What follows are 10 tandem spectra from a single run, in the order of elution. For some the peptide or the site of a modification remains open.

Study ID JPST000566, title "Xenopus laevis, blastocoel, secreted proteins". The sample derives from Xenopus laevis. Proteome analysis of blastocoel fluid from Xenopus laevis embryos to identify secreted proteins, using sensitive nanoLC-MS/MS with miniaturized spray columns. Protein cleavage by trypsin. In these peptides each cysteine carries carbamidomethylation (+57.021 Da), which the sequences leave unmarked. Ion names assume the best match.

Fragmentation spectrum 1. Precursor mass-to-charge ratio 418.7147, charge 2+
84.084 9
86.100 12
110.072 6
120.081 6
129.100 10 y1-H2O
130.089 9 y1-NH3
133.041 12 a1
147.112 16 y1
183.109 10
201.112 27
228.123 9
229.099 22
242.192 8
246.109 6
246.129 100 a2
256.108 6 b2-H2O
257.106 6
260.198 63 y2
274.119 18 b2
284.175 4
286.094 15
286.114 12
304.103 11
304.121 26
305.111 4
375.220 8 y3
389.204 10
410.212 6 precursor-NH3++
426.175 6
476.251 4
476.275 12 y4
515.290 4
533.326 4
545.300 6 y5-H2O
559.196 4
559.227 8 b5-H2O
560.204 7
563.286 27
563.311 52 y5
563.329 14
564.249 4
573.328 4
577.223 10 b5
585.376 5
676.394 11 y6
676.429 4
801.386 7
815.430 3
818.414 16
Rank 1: CLSTDIK
How sure: 0.98

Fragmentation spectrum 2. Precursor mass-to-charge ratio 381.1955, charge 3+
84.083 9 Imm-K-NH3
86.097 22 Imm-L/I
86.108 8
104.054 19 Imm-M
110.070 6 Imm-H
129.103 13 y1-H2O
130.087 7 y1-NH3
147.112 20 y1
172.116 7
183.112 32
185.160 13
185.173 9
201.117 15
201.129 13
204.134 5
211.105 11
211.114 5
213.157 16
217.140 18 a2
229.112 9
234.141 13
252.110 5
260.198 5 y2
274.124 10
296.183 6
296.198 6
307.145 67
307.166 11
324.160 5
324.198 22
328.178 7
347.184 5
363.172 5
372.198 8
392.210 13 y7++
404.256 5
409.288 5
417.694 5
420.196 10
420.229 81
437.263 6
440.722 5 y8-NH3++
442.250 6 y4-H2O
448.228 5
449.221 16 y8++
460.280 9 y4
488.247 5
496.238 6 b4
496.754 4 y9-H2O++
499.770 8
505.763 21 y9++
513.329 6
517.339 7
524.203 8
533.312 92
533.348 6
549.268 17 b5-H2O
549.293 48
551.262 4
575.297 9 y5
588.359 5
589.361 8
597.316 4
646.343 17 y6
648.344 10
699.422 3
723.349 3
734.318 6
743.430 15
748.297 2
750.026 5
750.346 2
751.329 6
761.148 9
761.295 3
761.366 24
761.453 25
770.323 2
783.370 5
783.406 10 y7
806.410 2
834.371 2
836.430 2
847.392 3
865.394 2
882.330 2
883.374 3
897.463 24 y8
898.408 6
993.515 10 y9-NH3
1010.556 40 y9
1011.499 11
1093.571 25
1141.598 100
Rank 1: MLNHADEALK
How sure: 0.98

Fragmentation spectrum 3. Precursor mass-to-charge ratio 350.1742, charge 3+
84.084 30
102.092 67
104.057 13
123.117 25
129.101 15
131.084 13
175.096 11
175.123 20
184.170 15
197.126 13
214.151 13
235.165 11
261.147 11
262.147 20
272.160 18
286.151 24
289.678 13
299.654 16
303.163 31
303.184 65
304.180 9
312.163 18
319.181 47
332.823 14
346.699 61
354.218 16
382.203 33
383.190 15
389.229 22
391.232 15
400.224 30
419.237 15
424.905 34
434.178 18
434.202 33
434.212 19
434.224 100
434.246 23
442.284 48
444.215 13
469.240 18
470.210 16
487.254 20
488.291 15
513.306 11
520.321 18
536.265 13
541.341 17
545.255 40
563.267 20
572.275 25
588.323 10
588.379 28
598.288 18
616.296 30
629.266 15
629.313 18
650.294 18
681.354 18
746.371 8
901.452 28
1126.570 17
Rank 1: unidentified

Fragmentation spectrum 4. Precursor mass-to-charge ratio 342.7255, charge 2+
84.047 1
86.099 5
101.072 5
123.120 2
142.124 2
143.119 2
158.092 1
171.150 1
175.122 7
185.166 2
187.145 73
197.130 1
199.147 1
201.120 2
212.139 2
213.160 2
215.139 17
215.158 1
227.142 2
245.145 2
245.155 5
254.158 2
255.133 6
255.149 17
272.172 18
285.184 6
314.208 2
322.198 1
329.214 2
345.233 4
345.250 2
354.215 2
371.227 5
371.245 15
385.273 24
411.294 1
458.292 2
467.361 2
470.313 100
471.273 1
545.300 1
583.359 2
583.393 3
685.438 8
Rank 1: not identified

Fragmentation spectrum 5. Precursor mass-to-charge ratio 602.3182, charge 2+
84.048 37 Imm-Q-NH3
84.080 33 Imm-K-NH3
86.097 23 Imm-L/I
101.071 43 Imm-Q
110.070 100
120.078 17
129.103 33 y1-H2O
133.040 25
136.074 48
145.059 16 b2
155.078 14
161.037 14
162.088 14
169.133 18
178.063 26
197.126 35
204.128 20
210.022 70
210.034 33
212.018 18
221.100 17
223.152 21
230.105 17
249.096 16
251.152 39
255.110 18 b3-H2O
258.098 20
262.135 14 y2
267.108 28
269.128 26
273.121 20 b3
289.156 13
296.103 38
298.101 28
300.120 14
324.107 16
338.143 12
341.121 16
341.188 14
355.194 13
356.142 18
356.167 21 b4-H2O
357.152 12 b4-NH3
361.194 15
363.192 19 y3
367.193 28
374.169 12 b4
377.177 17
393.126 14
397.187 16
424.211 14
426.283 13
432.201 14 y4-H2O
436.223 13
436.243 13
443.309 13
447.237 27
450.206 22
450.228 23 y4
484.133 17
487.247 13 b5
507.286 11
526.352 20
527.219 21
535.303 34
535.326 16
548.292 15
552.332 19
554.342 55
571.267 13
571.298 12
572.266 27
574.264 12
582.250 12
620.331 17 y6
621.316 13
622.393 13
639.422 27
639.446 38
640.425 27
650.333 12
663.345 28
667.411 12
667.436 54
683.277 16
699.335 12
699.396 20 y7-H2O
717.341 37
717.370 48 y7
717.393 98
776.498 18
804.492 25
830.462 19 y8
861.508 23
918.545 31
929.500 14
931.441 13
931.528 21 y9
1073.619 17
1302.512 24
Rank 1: SGQTLPGISTDK
How sure: 0.90

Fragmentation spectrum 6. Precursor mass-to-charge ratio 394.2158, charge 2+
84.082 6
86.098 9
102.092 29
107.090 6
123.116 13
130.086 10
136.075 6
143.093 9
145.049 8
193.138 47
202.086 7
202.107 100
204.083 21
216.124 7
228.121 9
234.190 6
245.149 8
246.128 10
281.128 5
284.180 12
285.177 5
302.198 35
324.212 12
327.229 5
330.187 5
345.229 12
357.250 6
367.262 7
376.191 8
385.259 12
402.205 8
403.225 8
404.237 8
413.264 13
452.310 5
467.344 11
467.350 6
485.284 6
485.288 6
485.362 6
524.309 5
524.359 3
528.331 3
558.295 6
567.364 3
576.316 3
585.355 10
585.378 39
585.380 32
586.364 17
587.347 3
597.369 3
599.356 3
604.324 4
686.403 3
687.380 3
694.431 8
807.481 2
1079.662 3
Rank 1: no confident match

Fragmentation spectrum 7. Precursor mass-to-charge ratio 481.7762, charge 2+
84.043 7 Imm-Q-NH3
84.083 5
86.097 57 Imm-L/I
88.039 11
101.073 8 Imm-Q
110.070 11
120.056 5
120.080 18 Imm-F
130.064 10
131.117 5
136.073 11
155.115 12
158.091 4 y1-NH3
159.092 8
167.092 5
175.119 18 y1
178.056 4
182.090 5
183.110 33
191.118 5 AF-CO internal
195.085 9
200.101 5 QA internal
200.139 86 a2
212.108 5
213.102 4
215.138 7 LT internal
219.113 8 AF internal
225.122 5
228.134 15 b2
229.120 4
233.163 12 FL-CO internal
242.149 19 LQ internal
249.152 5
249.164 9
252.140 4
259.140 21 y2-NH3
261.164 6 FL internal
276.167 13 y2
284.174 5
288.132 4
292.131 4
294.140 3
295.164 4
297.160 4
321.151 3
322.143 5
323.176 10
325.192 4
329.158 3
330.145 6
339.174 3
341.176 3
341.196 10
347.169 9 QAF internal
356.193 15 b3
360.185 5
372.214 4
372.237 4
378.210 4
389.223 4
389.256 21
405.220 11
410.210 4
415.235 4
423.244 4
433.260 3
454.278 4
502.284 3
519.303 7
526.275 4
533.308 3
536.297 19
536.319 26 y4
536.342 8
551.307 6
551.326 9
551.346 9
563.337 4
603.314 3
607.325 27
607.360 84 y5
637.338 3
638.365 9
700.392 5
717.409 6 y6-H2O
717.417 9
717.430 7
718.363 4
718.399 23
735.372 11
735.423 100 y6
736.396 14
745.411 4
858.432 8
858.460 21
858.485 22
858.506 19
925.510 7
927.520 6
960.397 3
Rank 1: NLQAFLTR
How sure: 0.95

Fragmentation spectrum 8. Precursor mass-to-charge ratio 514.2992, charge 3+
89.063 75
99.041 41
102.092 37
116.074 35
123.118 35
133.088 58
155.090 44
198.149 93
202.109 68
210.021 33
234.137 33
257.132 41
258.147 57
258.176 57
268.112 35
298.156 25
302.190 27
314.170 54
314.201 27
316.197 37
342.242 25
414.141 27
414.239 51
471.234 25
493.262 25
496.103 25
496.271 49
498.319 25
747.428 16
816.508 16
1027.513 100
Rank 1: no confident match

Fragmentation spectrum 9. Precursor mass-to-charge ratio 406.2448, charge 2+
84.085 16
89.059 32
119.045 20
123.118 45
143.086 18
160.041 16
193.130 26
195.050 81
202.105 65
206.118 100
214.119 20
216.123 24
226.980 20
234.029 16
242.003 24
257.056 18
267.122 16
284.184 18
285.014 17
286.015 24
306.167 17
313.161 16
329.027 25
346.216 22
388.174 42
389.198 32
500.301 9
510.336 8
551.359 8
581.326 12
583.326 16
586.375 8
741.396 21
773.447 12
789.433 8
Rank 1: no confident match

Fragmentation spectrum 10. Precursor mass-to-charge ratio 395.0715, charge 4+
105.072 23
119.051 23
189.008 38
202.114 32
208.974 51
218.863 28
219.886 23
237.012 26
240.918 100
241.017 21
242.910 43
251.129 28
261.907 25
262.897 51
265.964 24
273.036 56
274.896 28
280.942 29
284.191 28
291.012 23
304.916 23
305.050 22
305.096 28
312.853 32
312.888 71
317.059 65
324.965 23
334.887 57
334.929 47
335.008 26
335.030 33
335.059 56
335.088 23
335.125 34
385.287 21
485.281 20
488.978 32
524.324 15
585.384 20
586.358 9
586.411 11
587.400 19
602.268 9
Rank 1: unassigned